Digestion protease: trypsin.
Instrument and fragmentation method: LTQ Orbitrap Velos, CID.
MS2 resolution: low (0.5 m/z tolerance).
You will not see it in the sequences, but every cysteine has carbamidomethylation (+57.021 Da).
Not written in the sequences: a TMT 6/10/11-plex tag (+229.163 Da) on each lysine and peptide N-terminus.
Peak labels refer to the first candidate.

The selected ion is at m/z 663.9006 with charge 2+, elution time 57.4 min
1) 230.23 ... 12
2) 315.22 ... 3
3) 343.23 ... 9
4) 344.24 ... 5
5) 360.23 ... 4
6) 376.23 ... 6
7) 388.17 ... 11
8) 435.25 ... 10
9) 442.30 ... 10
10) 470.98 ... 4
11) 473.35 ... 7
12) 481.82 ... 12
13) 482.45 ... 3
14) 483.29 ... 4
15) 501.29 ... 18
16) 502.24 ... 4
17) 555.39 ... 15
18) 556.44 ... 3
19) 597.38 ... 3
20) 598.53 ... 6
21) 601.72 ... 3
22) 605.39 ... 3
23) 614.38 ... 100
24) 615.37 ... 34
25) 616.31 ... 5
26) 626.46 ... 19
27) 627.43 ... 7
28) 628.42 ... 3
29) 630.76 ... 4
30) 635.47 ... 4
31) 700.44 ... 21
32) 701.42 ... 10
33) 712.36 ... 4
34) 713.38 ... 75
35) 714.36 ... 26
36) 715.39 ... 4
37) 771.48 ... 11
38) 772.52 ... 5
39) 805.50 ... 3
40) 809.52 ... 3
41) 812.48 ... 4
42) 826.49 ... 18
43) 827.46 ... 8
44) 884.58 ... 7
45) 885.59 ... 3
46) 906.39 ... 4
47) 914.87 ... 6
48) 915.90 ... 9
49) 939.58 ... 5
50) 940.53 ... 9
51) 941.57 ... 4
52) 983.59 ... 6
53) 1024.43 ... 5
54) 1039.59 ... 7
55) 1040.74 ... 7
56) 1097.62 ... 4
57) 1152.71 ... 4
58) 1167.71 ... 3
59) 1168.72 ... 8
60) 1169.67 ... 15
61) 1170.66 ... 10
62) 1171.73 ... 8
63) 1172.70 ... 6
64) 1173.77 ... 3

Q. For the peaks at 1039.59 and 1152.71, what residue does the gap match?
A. The residue matching the gap of 113.12 is leucine or isoleucine (L/I), residue mass 113.08.

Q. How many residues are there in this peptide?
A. Residues: 11.

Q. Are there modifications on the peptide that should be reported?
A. No, none.

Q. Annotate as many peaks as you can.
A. 360.23 [a2], 388.17 [b2], 473.35 [a3], 483.29 [b3-H2O], 501.29 [b3], 502.24 [b3 isotope], 597.38 [y6-NH3], 614.38 [y6], 615.37 [y6 isotope], 712.36 [y7-NH3], 713.38 [b5], 714.36 [b5 isotope], 809.52 [y8-NH3], 812.48 [b6], 826.49 [y8], 827.46 [y8 isotope], 939.58 [y9], 940.53 [b8], 941.57 [b8 isotope], 1039.59 [b9], 1152.71 [b10]

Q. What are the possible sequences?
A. GTLPDVGAVLR (99%)

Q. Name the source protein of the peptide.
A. S1 motif domain-containing protein (PECAL_5P23060, A0A8J2WRH2), residues 586 to 596 (not unique: other genes encoding it, 2).